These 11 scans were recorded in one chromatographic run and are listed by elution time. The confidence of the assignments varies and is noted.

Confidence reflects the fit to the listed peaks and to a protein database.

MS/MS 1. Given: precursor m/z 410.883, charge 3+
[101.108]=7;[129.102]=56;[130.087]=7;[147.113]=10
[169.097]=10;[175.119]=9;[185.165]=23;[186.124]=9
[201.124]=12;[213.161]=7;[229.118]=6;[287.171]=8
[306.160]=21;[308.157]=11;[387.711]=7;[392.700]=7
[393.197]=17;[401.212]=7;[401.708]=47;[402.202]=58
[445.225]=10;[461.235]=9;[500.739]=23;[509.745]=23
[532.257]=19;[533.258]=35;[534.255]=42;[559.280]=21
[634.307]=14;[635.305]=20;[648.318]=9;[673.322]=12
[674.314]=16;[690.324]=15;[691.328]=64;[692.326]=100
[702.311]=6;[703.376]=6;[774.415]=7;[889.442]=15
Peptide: IVEDANKNAEK - 0.99
Backbone bonds with an ion: 7 of 10 | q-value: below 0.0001 | Species: Methanococcus maripaludis
Peak annotations: 101.108 [immonium K] | 129.102 [y1-H2O+] | 130.087 [y1-NH3+] | 147.113 [y1+] | 185.165 [a2+] | 213.161 [b2+] | 387.711 [y7++] | 445.225 [y8++] | 461.235 [y4+] | 500.739 [y9-H2O++] | 509.745 [y9++] | 534.255 [b10-NH3++] | 559.280 [y10++] | 703.376 [y6+] | 774.415 [y7+] | 889.442 [y8+]

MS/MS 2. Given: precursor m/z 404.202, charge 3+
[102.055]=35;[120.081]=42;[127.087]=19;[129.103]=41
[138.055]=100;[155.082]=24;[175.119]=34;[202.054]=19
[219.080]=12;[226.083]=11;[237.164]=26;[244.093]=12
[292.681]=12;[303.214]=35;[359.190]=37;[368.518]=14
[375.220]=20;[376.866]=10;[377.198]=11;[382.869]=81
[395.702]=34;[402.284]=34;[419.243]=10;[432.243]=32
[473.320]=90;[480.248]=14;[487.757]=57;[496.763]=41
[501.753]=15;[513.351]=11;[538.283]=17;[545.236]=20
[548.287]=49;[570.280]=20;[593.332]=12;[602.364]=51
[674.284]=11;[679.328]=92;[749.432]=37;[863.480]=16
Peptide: AM[Oxidation]ENFEAVKR - 0.99
Backbone bonds with an ion: 9 of 9 | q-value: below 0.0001 | Species: Methanococcus maripaludis
Peak annotations: 102.055 [immonium E] | 120.081 [immonium F] | 155.082 [b2-CH4SO+] | 175.119 [y1+] | 219.080 [b2+] | 226.083 [internal EN-H2O] | 237.164 [y4++] | 244.093 [internal EN] | 292.681 [y5-H2O++] | 303.214 [y2+] | 375.220 [y6++] | 382.869 [precursor-CH4SO+++] | 402.284 [y3+] | 432.243 [y7++] | 473.320 [y4+] | 487.757 [y8-H2O++] | 496.763 [y8++] | 538.283 [y9-CH4SO++] | 545.236 [b5-CH4SO+] | 570.280 [y9++] | 602.364 [y5+] | 674.284 [b6-CH4SO+] | 749.432 [y6+] | 863.480 [y7+]

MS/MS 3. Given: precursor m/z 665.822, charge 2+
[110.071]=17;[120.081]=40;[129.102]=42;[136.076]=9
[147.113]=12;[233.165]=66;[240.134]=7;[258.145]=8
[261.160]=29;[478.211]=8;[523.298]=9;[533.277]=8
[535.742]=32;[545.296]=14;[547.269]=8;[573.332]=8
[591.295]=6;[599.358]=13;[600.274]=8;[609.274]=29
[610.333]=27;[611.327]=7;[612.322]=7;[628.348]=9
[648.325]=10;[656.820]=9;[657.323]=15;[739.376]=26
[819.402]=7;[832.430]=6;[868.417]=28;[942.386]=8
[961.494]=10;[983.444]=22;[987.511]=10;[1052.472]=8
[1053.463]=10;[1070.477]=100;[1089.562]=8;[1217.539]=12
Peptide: LFSDEESGRYK - 0.99
Backbone bonds with an ion: 8 of 10 | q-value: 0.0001 | Species: Methanococcus maripaludis
Peak annotations: 120.081 [immonium F] | 129.102 [y1-H2O+] | 136.076 [immonium Y] | 147.113 [y1+] | 233.165 [a2+] | 261.160 [b2+] | 523.298 [y4+] | 535.742 [y9++] | 600.274 [y10-H2O++] | 609.274 [y10++] | 610.333 [y5+] | 656.820 [precursor-H2O++] | 739.376 [y6+] | 868.417 [y7+] | 983.444 [y8+] | 1052.472 [y9-H2O+] | 1070.477 [y9+] | 1217.539 [y10+]

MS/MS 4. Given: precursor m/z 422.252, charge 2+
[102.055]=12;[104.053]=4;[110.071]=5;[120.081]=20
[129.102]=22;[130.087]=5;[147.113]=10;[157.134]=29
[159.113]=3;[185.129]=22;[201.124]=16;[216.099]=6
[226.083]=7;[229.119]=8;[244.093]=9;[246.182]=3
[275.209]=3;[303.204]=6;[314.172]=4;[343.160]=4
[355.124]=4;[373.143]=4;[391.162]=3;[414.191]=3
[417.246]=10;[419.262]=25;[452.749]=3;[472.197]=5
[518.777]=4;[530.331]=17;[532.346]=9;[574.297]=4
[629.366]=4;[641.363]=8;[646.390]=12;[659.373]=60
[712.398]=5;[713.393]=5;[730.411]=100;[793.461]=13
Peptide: IAELNGVK - 0.99
Backbone bonds with an ion: 7 of 7 | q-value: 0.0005 | Species: Methanococcus maripaludis
Peak annotations: 102.055 [immonium E] | 129.102 [y1-H2O+] | 130.087 [y1-NH3+] | 147.113 [y1+] | 157.134 [a2+] | 185.129 [b2+] | 246.182 [y2+] | 303.204 [y3+] | 314.172 [b3+] | 417.246 [y4+] | 530.331 [y5+] | 641.363 [y6-H2O+] | 659.373 [y6+] | 712.398 [y7-H2O+] | 730.411 [y7+]

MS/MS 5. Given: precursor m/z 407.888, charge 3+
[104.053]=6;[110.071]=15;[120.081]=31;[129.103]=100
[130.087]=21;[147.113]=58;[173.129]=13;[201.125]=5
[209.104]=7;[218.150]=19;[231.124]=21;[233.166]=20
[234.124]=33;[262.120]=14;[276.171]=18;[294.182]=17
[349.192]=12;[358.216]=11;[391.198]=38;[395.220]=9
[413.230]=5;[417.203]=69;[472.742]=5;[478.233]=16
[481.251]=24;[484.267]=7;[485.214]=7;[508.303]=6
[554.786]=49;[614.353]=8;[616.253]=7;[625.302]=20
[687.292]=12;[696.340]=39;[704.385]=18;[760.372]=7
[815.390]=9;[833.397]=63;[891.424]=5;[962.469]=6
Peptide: IFKHAFEMAK - 0.99
Backbone bonds with an ion: 9 of 9 | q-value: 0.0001 | Species: Methanococcus maripaludis
Peak annotations: 104.053 [immonium M] | 110.071 [immonium H] | 120.081 [immonium F] | 129.103 [y1-H2O+] | 130.087 [y1-NH3+] | 147.113 [y1+] | 201.125 [y2-NH3+] | 209.104 [internal HA] | 218.150 [y2+] | 233.166 [a2+] | 276.171 [internal FK] | 349.192 [y3+] | 413.230 [internal FKH] | 417.203 [y7++] | 472.742 [y8-NH3++] | 478.233 [y4+] | 481.251 [y8++] | 484.267 [internal FKHA] | 485.214 [internal HAFE] | 508.303 [b4-H2O+] | 554.786 [y9++] | 625.302 [y5+] | 696.340 [y6+] | 815.390 [y7-H2O+] | 833.397 [y7+]

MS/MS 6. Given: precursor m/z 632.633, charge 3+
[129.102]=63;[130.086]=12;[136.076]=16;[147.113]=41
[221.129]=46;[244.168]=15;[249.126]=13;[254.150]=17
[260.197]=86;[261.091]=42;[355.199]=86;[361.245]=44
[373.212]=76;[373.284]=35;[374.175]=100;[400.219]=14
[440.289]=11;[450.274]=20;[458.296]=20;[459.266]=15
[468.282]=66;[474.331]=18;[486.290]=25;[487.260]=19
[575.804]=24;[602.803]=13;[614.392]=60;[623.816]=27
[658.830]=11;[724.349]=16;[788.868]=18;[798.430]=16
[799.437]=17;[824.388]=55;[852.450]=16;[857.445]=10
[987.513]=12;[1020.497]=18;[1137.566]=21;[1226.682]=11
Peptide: TFAEMTTEEKSEISHR - 0.90
Backbone bonds with an ion: 4 of 15 | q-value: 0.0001 | Species: Methanococcus maripaludis
Peak annotations: 221.129 [a2+] | 249.126 [b2+] | 658.830 [y11++] | 724.349 [y12++] | 788.868 [y13++] | 824.388 [y14++]

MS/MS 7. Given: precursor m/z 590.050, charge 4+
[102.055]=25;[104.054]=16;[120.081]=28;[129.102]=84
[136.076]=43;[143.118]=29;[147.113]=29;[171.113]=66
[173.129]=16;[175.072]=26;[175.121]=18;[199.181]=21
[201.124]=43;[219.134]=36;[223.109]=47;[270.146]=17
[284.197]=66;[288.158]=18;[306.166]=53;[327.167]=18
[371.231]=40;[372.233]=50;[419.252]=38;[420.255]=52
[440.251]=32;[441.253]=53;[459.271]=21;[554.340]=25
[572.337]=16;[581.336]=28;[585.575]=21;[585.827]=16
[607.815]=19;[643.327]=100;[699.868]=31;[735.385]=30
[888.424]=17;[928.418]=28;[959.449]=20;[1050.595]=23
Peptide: KLVDDMGEALGTSAHMQELRR - 0.60
Peak annotations: 102.055 [immonium E] | 104.054 [immonium M] | 175.121 [y1+] | 643.327 [y11++] | 699.868 [y12++] | 735.385 [y13++] | 888.424 [b8+] | 959.449 [b9+]

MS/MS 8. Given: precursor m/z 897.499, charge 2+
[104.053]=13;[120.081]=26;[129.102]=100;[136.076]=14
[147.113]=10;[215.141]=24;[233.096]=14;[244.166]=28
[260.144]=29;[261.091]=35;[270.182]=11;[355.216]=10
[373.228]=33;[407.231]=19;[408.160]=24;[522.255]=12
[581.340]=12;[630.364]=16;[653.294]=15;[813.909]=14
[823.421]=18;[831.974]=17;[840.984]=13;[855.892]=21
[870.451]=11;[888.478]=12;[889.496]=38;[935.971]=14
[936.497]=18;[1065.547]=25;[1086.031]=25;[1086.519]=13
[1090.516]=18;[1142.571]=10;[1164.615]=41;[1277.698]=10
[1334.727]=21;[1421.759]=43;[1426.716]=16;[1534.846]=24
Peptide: MKISGIVELSTIDYPK - 0.99
Backbone bonds with an ion: 13 of 15 | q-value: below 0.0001
Peak annotations: 104.053 [immonium M] | 129.102 [y1-H2O+] | 136.076 [immonium Y] | 147.113 [y1+] | 215.141 [internal TI] | 244.166 [y2+] | 260.144 [b2+] | 270.182 [internal GIV] | 355.216 [b3-H2O+] | 373.228 [b3+] | 407.231 [y3+] | 522.255 [y4+] | 630.364 [b6+] | 823.421 [y7+] | 831.974 [y15++] | 888.478 [precursor-H2O++] | 936.497 [y8+] | 1065.547 [y9+] | 1164.615 [y10+] | 1277.698 [y11+] | 1334.727 [y12+] | 1421.759 [y13+] | 1534.846 [y14+]

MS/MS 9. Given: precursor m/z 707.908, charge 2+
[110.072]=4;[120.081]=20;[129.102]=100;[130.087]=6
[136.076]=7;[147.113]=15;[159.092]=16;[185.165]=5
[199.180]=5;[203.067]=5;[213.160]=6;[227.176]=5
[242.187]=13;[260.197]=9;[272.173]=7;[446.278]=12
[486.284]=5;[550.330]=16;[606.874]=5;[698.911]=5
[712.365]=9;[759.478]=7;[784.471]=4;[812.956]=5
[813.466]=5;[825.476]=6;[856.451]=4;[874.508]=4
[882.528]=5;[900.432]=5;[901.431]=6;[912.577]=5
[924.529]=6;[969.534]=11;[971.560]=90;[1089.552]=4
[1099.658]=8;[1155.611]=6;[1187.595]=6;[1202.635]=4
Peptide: SDIKPDLSIWLK - 0.90
Backbone bonds with an ion: 9 of 11 | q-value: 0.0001 | Species: Methanococcus maripaludis
Peak annotations: 129.102 [y1-H2O+] | 130.087 [y1-NH3+] | 147.113 [y1+] | 159.092 [immonium W] | 203.067 [b2+] | 242.187 [y2-H2O+] | 260.197 [y2+] | 446.278 [y3+] | 486.284 [y8++] | 550.330 [y9++] | 606.874 [y10++] | 712.365 [internal PDLSIW] | 759.478 [y6+] | 856.451 [b8+] | 874.508 [y7+] | 969.534 [b9+] | 971.560 [y8+] | 1099.658 [y9+] | 1155.611 [b10+]

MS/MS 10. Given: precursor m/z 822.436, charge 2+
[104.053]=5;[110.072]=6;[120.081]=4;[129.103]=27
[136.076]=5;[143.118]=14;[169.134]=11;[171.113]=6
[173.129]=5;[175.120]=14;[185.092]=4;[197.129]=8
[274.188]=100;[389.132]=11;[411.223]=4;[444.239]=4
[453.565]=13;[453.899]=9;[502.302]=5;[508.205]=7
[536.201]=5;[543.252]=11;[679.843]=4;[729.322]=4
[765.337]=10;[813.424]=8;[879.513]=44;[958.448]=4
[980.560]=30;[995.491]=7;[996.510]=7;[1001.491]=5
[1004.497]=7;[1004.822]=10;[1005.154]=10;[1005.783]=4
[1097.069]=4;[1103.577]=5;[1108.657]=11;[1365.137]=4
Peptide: TGDDFKTPYAIIFR - 0.90
Backbone bonds with an ion: 5 of 13 | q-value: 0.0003 | Species: Methanococcus maripaludis
Peak annotations: 120.081 [immonium F] | 136.076 [immonium Y] | 175.120 [y1+] | 389.132 [b4+] | 508.205 [a5+] | 536.201 [b5+] | 765.337 [b7+] | 813.424 [precursor-H2O++] | 879.513 [y7+] | 980.560 [y8+] | 1108.657 [y9+]

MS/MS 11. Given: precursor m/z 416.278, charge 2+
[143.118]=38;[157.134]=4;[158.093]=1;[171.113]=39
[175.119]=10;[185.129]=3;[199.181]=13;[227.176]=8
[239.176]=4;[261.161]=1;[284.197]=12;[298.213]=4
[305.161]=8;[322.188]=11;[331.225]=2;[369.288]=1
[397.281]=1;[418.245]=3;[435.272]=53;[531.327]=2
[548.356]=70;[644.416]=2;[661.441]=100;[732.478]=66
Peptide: VALLIFR - 0.99
Backbone bonds with an ion: 6 of 6 | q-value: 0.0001 | Species: Methanococcus maripaludis
Peak annotations: 143.118 [a2+] | 157.134 [internal AL-CO] | 158.093 [y1-NH3+] | 171.113 [b2+] | 175.119 [y1+] | 185.129 [internal AL] | 199.181 [internal LL-CO] | 227.176 [internal LL] | 261.161 [internal IF] | 284.197 [b3+] | 298.213 [internal ALL] | 305.161 [y2-NH3+] | 322.188 [y2+] | 331.225 [y5++] | 369.288 [a4+] | 397.281 [b4+] | 418.245 [y3-NH3+] | 435.272 [y3+] | 531.327 [y4-NH3+] | 548.356 [y4+] | 644.416 [y5-NH3+] | 661.441 [y5+] | 732.478 [y6+]

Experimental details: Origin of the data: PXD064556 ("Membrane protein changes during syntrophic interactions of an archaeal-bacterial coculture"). Species listed for the study: Nitratidesulfovibrio vulgaris str. Hildenborough and Methanococcus maripaludis S2. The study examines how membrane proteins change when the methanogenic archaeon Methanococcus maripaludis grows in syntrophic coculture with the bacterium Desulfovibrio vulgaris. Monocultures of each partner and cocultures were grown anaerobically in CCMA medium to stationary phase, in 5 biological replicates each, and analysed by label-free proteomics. Sample conditions: treatment: monoculture; material: whole cells; medium: CCMA medium, anaerobic, 37 °C; time: stationary phase. Proteins were digested with trypsin. Fragmentation by HCD; spectra measured on Orbitrap Exploris 480.